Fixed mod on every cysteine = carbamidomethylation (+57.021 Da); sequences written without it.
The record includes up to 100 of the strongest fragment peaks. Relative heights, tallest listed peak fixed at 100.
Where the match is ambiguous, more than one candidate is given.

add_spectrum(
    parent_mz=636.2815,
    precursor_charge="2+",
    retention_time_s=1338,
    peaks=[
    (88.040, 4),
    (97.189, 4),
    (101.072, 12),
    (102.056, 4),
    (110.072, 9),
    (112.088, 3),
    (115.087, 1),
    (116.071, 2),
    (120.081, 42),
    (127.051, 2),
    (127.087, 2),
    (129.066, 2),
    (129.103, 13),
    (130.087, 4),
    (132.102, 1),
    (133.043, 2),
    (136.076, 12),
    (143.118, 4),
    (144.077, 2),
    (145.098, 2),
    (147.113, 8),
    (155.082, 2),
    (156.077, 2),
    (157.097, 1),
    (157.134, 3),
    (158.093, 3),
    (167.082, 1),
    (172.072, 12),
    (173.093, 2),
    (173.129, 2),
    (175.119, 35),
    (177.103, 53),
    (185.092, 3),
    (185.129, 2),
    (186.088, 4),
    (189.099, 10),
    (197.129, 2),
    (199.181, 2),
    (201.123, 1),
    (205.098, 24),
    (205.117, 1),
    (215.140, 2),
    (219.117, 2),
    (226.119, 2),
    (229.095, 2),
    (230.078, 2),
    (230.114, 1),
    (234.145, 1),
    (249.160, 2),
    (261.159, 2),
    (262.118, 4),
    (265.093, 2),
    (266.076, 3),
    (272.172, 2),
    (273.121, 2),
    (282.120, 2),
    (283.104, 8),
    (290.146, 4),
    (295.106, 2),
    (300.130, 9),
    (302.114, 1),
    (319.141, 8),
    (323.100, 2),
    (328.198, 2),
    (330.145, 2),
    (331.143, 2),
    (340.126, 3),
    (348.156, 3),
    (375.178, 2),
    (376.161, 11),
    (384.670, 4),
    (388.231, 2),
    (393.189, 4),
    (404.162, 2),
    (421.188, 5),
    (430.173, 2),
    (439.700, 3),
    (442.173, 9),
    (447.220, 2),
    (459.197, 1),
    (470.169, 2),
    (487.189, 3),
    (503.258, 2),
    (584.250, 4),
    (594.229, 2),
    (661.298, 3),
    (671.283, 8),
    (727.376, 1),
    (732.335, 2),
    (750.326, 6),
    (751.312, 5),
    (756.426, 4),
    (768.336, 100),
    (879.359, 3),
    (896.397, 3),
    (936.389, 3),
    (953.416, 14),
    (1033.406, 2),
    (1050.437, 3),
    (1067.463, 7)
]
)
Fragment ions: 88.040 -> imm D, 101.072 -> imm Q, 112.088 -> imm R-NH3, 120.081 -> imm F, 136.076 -> imm Y, 144.077 -> internal NG-CO, 157.097 -> internal PS-CO, 158.093 -> y1-NH3, 167.082 -> internal PS-H2O, 172.072 -> internal NG, 175.119 -> y1, 177.103 -> a2, 185.092 -> internal PS, 186.088 -> internal GQ, 205.098 -> b2, 226.119 -> internal QP, 262.118 -> internal FN, 273.121 -> y2-NH3, 290.146 -> y2, 300.130 -> internal NGQ, 302.114 -> b3-NH3, 319.141 -> b3, 330.145 -> internal PSY-H2O, 348.156 -> internal PSY, 376.161 -> b4, 384.670 -> y6 2+, 404.162 -> y3-NH3, 421.188 -> y3, 439.700 -> y7-H2O 2+, 487.189 -> b5-NH3, 584.250 -> y4, 671.283 -> y5, 750.326 -> y6-H2O, 751.312 -> y6-NH3, 768.336 -> y6, 896.397 -> y7, 936.389 -> y8-NH3, 953.416 -> y8, 1050.437 -> y9-NH3, 1067.463 -> y9
Candidate: GFNGQPSYMDR (confidence 99%)
Modifications: none; Theoretical neutral mass: 1270.5401 Da; Matched intensity: 71%; Protein: Cytochrome c oxidase subunit 4 (cox4, M1R0B9); Protein positions: 37-47; Observed mass: 1270.548 Da; Order not fixed by the main ion series: G1-F2

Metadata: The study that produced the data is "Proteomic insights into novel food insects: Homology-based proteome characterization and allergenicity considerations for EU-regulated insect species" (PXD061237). Cleaved with trypsin. Measurements were performed with Q Exactive HF as the instrument.